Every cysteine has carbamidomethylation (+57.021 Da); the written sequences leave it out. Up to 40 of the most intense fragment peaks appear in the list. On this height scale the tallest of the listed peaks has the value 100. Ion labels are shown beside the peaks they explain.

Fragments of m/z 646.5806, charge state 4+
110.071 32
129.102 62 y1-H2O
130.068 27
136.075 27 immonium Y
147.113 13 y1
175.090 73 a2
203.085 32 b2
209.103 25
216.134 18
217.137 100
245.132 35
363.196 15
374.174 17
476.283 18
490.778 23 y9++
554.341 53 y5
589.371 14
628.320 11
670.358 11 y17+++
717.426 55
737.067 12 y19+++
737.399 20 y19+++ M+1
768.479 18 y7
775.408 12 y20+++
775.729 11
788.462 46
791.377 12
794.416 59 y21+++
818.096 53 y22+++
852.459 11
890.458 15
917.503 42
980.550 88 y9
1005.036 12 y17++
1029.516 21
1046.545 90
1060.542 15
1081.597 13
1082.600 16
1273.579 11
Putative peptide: MAGDSLYSRFPYSKPDTLPGPRK (confidence 0.90)
Modifications: none
Calculated monoisotopic mass: 2582.2951 Da
Precursor mass error: -0.7 ppm
Bond coverage: 9 of 22
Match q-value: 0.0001
Precursor neutral mass: 2582.293 Da

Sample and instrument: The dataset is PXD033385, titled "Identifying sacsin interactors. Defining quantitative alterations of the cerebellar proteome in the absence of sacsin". Organisms in this study: Homo sapiens and Mus musculus. Sample conditions: strain: C57BL/6; material: cerebellum; genotype: wild type; extract: whole tissue lysate (8 M urea); method: Orbitrap Exploris 480. The digest was prepared with trypsin. Fragment ions were generated by HCD.